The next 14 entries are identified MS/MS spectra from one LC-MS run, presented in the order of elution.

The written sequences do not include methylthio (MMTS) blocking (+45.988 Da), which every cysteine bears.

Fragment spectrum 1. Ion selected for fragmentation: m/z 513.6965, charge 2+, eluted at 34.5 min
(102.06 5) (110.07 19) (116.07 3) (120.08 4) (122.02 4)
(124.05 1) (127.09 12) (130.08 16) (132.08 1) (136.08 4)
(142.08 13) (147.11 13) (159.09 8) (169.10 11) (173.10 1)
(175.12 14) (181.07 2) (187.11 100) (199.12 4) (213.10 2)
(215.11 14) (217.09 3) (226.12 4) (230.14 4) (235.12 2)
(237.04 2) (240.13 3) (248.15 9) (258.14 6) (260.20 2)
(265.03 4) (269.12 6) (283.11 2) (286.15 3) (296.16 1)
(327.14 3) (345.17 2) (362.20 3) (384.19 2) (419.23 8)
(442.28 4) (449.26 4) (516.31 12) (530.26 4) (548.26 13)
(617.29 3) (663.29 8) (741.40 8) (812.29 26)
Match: DVCDEGNTK
Confidence: near certain
Explained intensity: 49% | Order not fixed by the main ion series: D1-V2, N7-T8
Identified fragments:
m/z 147.11: y_1
m/z 362.20: y_3
m/z 419.23: y_4
m/z 548.26: y_5
m/z 663.29: y_6
m/z 812.29: y_7
m/z 215.11: b_2
m/z 345.17: y_3-NH3
m/z 530.26: y_5-H2O
m/z 187.11: a_2
m/z 102.06: imm. E

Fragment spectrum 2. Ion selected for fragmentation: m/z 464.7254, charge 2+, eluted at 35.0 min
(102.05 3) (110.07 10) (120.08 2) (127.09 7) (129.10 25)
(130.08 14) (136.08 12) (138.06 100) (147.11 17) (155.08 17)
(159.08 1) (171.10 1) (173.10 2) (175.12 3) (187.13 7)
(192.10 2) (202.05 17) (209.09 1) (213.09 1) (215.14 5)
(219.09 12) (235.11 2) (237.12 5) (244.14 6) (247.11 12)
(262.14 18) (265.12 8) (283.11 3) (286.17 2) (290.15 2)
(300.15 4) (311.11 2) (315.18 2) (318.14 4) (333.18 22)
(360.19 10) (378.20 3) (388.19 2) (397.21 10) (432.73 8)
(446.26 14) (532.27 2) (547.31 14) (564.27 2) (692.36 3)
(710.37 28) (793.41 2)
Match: AM(+15.99)YTLADK
Confidence: near certain
Explained intensity: 42% | Order not fixed by the main ion series: A1-M2
Identified fragments:
m/z 147.11: y_1
m/z 262.14: y_2
m/z 333.18: y_3
m/z 446.26: y_4
m/z 547.31: y_5
m/z 710.37: y_6
m/z 129.10: y_1-H2O
m/z 692.36: y_6-H2O
m/z 793.41: y_7-CH4SO
m/z 155.08: b_2-CH4SO
m/z 318.14: b_3-CH4SO
m/z 532.27: b_5-CH4SO
m/z 432.73: precursor-CH4SO^2
m/z 378.20: int YTL
m/z 136.08: imm. Y

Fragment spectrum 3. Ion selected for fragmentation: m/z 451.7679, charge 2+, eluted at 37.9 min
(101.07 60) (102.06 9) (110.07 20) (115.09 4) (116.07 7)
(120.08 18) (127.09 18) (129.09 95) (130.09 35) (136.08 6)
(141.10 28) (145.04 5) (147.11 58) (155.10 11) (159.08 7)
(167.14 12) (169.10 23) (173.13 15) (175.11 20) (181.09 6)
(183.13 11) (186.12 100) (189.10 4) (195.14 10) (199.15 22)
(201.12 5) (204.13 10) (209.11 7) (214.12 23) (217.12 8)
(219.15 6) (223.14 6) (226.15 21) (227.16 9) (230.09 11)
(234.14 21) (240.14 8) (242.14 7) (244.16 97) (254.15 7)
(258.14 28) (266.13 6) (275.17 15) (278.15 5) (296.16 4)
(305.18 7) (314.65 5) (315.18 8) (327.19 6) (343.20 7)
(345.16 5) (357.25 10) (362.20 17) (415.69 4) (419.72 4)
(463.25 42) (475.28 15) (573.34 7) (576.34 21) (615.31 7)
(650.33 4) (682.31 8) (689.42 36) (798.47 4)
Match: NVLITGASK
Confidence: near certain
Explained intensity: 27% | Order not fixed by the main ion series: N1-V2, T5-G6, S8-K9
Identified fragments:
m/z 234.14: y_2
m/z 305.18: y_3
m/z 463.25: y_5
m/z 576.34: y_6
m/z 689.42: y_7
m/z 214.12: b_2
m/z 130.09: y_1-NH3
m/z 217.12: y_2-NH3
m/z 186.12: a_2
m/z 343.20: int ITGA

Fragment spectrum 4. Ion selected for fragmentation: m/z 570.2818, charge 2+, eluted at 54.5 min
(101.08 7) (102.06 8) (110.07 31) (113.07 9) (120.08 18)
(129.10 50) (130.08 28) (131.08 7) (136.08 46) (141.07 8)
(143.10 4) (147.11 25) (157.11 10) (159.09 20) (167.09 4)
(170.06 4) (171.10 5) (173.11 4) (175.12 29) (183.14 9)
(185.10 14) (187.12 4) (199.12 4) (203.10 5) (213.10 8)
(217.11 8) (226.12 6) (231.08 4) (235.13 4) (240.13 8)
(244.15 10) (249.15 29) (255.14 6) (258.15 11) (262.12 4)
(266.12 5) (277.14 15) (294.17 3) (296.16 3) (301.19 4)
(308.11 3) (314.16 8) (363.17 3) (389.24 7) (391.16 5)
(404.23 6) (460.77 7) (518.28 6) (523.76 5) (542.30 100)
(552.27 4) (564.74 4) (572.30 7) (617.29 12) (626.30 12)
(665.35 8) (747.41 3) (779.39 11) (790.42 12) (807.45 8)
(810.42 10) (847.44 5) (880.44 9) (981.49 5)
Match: GTTTNFELEK
Confidence: very likely
Explained intensity: 14% | Order not fixed by the main ion series: G1-T2, L8-E9
Identified fragments:
m/z 147.11: y_1
m/z 389.24: y_3
m/z 518.28: y_4
m/z 665.35: y_5
m/z 779.39: y_6
m/z 880.44: y_7
m/z 981.49: y_8
m/z 131.08: a_2
m/z 102.06: imm. E
m/z 120.08: imm. F

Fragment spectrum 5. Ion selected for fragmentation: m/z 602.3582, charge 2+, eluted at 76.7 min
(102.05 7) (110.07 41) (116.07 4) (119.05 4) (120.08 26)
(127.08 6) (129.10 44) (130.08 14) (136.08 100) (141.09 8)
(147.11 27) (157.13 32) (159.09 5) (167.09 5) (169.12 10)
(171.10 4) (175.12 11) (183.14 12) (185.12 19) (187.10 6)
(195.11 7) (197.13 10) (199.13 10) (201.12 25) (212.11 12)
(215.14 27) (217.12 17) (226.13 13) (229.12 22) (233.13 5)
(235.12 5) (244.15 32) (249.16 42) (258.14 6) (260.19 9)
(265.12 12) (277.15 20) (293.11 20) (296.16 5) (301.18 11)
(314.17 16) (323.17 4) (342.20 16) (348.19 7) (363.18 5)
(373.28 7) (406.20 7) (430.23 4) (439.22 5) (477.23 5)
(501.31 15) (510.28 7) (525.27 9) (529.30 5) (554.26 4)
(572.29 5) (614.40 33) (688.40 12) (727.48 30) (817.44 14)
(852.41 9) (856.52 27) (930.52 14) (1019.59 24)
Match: ALYEILTRPK
Confidence: near certain
Explained intensity: 25% | Order not fixed by the main ion series: A1-L2, T7-K10
Identified fragments:
m/z 501.31: y_4
m/z 614.40: y_5
m/z 727.48: y_6
m/z 856.52: y_7
m/z 1019.59: y_8
m/z 348.19: b_3
m/z 477.23: b_4
m/z 406.20: int LYE
m/z 136.08: imm. Y

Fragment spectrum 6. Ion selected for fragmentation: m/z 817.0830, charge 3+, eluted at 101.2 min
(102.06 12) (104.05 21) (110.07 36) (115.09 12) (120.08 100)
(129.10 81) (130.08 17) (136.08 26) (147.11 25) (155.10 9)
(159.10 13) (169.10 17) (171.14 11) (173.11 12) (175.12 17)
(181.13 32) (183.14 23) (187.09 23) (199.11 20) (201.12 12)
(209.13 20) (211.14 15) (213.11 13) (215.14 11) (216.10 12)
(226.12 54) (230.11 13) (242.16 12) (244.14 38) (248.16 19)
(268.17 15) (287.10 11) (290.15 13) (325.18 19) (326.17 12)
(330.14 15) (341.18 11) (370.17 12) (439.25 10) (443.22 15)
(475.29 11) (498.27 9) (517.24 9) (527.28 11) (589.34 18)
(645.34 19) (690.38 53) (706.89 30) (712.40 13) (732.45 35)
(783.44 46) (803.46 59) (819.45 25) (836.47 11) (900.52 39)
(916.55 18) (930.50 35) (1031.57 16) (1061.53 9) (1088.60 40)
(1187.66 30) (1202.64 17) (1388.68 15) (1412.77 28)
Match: ATIKPSNAFMGEGNDIITNNITK
Confidence: near certain
Explained intensity: 43% | Order not fixed by the main ion series: A1-N7, G11-E12, G13-N14, T22-K23
Identified fragments:
m/z 248.16: y_2
m/z 181.13: y_3^2
m/z 475.29: y_4
m/z 589.34: y_5
m/z 690.38: y_6
m/z 803.46: y_7
m/z 916.55: y_8
m/z 1031.57: y_9
m/z 1202.64: y_11
m/z 1388.68: y_13
m/z 712.40: b_7
m/z 783.44: b_8
m/z 930.50: b_9
m/z 1061.53: b_10
m/z 129.10: y_1-H2O
m/z 268.17: b_3-H2O
m/z 330.14: int TNN
m/z 370.17: int PSNA
m/z 517.24: int PSNAF
m/z 102.06: imm. E
m/z 104.05: imm. M
m/z 120.08: imm. F

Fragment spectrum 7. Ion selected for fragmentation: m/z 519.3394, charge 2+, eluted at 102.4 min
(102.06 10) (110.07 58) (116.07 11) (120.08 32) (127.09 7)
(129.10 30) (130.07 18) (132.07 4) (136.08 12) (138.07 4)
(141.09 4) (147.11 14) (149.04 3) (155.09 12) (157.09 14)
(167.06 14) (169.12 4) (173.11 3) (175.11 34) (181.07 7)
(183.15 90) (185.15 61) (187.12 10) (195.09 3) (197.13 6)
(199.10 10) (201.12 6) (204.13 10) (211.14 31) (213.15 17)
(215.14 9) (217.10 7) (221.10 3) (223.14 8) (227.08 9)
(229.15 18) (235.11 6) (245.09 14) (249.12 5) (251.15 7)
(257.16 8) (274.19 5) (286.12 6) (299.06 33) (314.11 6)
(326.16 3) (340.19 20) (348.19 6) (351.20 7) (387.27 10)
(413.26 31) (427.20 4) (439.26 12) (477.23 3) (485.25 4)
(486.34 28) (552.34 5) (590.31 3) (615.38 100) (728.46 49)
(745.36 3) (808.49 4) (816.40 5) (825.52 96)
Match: IVPIEVIVR
Confidence: near certain
Explained intensity: 33% | Order not fixed by the main ion series: I1-V2, V8-R9
Identified fragments:
m/z 274.19: y_2
m/z 387.27: y_3
m/z 486.34: y_4
m/z 615.38: y_5
m/z 728.46: y_6
m/z 825.52: y_7
m/z 413.26: y_7^2
m/z 552.34: b_5
m/z 257.16: y_2-NH3
m/z 808.49: y_7-NH3
m/z 439.26: int VPIE
m/z 102.06: imm. E

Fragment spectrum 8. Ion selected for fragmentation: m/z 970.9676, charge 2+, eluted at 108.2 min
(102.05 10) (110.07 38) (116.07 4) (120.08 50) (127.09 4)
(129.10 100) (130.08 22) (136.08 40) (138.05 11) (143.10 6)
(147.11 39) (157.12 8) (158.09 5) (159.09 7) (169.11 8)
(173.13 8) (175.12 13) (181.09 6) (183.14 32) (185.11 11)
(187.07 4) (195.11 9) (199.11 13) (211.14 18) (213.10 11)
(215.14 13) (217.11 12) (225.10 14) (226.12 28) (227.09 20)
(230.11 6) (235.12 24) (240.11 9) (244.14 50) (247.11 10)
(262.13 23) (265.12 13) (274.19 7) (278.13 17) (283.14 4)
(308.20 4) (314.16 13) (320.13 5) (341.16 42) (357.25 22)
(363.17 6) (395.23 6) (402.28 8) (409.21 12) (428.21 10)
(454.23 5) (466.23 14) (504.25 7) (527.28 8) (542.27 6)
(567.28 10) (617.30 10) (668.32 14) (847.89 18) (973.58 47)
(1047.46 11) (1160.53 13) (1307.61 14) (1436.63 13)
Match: KVNYEFLDTYTTGFDK
Confidence: very likely
Explained intensity: 29% | Order not fixed by the main ion series: K1-E5, D8-Y10, F14-K16
Identified fragments:
m/z 409.21: y_3
m/z 466.23: y_4
m/z 567.28: y_5
m/z 668.32: y_6
m/z 1047.46: y_9
m/z 1160.53: y_10
m/z 1307.61: y_11
m/z 129.10: y_1-H2O
m/z 211.14: b_2-NH3
m/z 617.30: b_5-NH3
m/z 120.08: imm. F
m/z 136.08: imm. Y

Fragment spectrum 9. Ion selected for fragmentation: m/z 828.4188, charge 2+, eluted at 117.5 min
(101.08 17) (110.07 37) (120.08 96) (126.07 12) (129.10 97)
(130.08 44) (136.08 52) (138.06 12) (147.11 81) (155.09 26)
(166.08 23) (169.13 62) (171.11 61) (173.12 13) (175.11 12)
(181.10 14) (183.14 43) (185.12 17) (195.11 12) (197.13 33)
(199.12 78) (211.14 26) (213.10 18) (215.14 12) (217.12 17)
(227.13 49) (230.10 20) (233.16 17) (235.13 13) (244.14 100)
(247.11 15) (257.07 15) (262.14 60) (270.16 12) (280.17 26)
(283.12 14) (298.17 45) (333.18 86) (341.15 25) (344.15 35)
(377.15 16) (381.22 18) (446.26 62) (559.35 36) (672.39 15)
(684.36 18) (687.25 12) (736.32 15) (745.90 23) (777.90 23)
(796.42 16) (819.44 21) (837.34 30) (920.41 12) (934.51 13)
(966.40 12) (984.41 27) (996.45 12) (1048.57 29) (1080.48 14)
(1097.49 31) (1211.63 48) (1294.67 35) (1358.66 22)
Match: TPVM(+15.99)YNDFIIIADK
Confidence: near certain
Explained intensity: 44% | Order not fixed by the main ion series: P2-V3, D13-K14
Identified fragments:
m/z 262.14: y_2
m/z 333.18: y_3
m/z 446.26: y_4
m/z 559.35: y_5
m/z 934.51: y_8
m/z 1048.57: y_9
m/z 1211.63: y_10
m/z 1358.66: y_11
m/z 777.90: y_13^2
m/z 298.17: b_3
m/z 837.34: b_7
m/z 984.41: b_8
m/z 1097.49: b_9
m/z 1294.67: y_11-CH4SO
m/z 745.90: y_13-CH4SO^2
m/z 280.17: b_3-H2O
m/z 381.22: b_4-CH4SO
m/z 920.41: b_8-CH4SO
m/z 966.40: b_8-H2O
m/z 1080.48: b_9-NH3
m/z 171.11: a_2
m/z 796.42: precursor-CH4SO^2
m/z 377.15: int NDF
m/z 120.08: imm. F
m/z 136.08: imm. Y

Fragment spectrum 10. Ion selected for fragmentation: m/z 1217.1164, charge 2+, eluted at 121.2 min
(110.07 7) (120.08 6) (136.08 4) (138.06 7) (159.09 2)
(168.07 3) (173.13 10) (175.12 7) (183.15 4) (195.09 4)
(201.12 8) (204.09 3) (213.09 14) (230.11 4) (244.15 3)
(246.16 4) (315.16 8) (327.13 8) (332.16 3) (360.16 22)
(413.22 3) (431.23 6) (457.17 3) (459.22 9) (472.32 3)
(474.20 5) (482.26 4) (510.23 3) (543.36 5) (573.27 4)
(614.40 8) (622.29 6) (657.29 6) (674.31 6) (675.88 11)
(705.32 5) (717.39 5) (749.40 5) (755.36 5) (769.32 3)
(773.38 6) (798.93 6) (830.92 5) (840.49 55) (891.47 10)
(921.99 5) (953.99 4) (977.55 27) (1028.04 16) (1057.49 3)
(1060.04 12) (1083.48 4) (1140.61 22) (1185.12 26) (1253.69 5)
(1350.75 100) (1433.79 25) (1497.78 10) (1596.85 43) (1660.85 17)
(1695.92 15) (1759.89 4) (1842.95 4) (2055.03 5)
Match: SLNPDFVYM(+15.99)PIYHPEAALIAR
Confidence: near certain
Explained intensity: 86% | Order not fixed by the main ion series: S1-L2, P4-D5, P14-E15
Identified fragments:
m/z 175.12: y_1
m/z 246.16: y_2
m/z 472.32: y_4
m/z 543.36: y_5
m/z 614.40: y_6
m/z 840.49: y_8
m/z 977.55: y_9
m/z 1140.61: y_10
m/z 1253.69: y_11
m/z 1350.75: y_12
m/z 675.88: y_12^2
m/z 1497.78: y_13
m/z 749.40: y_13^2
m/z 1660.85: y_14
m/z 830.92: y_14^2
m/z 953.99: y_16^2
m/z 1060.04: y_18^2
m/z 201.12: b_2
m/z 315.16: b_3
m/z 674.31: b_6
m/z 773.38: b_7
m/z 1083.48: b_9
m/z 1433.79: y_13-CH4SO
m/z 1596.85: y_14-CH4SO
m/z 798.93: y_14-CH4SO^2
m/z 1695.92: y_15-CH4SO
m/z 921.99: y_16-CH4SO^2
m/z 1028.04: y_18-CH4SO^2
m/z 657.29: b_6-NH3
m/z 173.13: a_2
m/z 1185.12: precursor-CH4SO^2
m/z 213.09: int PD
m/z 327.13: int NPD
m/z 360.16: int PDF
m/z 459.22: int PDFV
m/z 474.20: int NPDF
m/z 482.26: int PEAAL
m/z 622.29: int PDFVY
m/z 769.32: int PDFVYM(+15.99)
m/z 110.07: imm. H
m/z 120.08: imm. F
m/z 136.08: imm. Y

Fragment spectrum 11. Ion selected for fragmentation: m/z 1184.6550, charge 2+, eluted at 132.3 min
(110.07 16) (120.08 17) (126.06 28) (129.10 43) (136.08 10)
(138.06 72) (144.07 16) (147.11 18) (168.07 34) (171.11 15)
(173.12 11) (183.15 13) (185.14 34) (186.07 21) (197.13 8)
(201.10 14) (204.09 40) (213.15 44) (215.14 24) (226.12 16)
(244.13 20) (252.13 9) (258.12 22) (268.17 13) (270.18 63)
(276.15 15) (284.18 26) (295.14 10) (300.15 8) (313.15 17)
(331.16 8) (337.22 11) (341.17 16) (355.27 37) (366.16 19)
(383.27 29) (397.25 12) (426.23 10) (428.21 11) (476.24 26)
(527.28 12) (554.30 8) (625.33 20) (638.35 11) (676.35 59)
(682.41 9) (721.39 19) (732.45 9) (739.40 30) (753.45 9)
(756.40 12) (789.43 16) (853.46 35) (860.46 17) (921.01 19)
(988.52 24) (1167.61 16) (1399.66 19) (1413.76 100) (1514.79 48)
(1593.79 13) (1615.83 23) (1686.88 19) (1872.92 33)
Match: VLGIIGEATTPNTIQAISIAEEK
Confidence: near certain
Explained intensity: 45% | Order not fixed by the main ion series: V1-G3, G6-E7, P11-I14, S18-I19, A20-E21
Identified fragments:
m/z 147.11: y_1
m/z 276.15: y_2
m/z 476.24: y_4
m/z 676.35: y_6
m/z 789.43: y_7
m/z 860.46: y_8
m/z 988.52: y_9
m/z 1413.76: y_13
m/z 1514.79: y_14
m/z 1615.83: y_15
m/z 1686.88: y_16
m/z 1872.92: y_18
m/z 270.18: b_3
m/z 383.27: b_4
m/z 682.41: b_7
m/z 753.45: b_8
m/z 129.10: y_1-H2O
m/z 355.27: a_4
m/z 295.14: int TPN-H2O
m/z 300.15: int IGE
m/z 313.15: int TPN
m/z 426.23: int PNTI
m/z 625.33: int PNTIQA

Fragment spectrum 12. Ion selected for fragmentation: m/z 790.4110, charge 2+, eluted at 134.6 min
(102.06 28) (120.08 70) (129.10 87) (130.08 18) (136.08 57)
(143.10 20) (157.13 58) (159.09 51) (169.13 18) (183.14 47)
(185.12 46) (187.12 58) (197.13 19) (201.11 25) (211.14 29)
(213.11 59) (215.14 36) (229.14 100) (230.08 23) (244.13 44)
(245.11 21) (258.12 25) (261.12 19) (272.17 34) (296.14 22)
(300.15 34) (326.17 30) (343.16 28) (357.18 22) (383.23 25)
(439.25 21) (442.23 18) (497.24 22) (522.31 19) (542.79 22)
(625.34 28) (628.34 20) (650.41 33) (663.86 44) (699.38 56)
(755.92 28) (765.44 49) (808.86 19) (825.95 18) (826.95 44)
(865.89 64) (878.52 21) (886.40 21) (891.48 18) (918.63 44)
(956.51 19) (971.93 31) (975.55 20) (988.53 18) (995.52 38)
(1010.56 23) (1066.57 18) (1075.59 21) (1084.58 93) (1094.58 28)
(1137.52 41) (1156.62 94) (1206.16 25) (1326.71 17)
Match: IDAWVEQIKPYFA
Confidence: very likely
Explained intensity: 17% | Order not fixed by the main ion series: I1-A3, E6-I8, P10-A13
Identified fragments:
m/z 497.24: y_4
m/z 625.34: y_5
m/z 995.52: y_8
m/z 1094.58: y_9
m/z 300.15: b_3
m/z 1066.57: b_9-NH3
m/z 102.06: imm. E
m/z 120.08: imm. F
m/z 136.08: imm. Y
m/z 159.09: imm. W

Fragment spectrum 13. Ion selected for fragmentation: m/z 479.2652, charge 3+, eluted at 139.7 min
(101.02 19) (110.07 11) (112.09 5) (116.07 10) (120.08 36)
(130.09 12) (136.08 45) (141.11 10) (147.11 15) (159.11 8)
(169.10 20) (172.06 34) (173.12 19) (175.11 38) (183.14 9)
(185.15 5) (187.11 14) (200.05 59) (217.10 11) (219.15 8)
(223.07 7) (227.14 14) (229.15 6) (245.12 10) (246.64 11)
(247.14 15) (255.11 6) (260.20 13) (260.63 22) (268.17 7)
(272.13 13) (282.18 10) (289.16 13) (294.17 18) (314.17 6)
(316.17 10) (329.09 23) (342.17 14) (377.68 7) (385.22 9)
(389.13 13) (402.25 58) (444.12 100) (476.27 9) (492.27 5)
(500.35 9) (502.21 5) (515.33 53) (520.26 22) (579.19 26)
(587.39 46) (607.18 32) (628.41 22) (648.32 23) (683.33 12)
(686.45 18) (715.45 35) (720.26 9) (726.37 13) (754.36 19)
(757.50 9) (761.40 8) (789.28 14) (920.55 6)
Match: VFFPALLGDTDIK
Confidence: very likely
Explained intensity: 12% | Order not fixed by the main ion series: V1-F2, F3-L6, G8-D9, T10-D11
Identified fragments:
m/z 147.11: y_1
m/z 260.20: y_2
m/z 476.27: y_4
m/z 648.32: y_6
m/z 761.40: y_7
m/z 247.14: b_2
m/z 130.09: y_1-NH3
m/z 219.15: a_2
m/z 120.08: imm. F

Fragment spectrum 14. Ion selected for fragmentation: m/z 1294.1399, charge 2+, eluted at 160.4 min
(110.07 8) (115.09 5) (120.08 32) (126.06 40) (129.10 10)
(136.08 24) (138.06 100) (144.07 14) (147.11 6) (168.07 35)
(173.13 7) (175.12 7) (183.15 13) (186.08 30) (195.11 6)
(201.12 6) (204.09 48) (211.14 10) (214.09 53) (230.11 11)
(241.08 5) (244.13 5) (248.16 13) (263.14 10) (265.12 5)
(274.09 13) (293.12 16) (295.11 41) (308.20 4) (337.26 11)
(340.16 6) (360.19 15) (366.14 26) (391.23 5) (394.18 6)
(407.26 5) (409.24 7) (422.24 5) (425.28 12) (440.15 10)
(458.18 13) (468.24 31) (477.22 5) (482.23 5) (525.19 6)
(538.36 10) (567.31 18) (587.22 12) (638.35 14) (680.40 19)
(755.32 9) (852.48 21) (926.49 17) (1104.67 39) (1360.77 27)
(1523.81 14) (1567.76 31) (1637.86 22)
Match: FM(+15.99)YEYSINYGQAPLTLLVGYTK
Confidence: very likely
Explained intensity: 32% | Order not fixed by the main ion series: F1-M2, Y5-Y9, G10-A12, P13-L16, G19-Y20
Identified fragments:
m/z 147.11: y_1
m/z 248.16: y_2
m/z 468.24: y_4
m/z 567.31: y_5
m/z 680.40: y_6
m/z 1104.67: y_10
m/z 1360.77: y_13
m/z 295.11: b_2
m/z 458.18: b_3
m/z 587.22: b_4
m/z 129.10: y_1-H2O
m/z 394.18: b_3-CH4SO
m/z 425.28: int PLTL
m/z 440.15: int M(+15.99)YE
m/z 538.36: int PLTLL
m/z 120.08: imm. F
m/z 136.08: imm. Y

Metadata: Derived from Campylobacter jejuni subsp. jejuni 81116. The study characterises the oxidative Dsb disulfide-bond system of Campylobacter jejuni, combining structural and biochemical work on two monomeric DsbA proteins. Comparative proteomics of periplasmic extracts compared wild-type cells with a double mutant lacking DsbA1 and C8J_1298, with three biological replicates each, to identify Dsb substrates. Experimental condition: strain: 81116; genome: CP000814; material: cells; extract: periplasmic proteins (osmotic shock, TCA precipitation); medium: BHI with 5% fetal bovine serum; time: 16-18 h; setting: microaerobic, 37 °C. The digest was prepared with trypsin. The measurements were made on Q Exactive.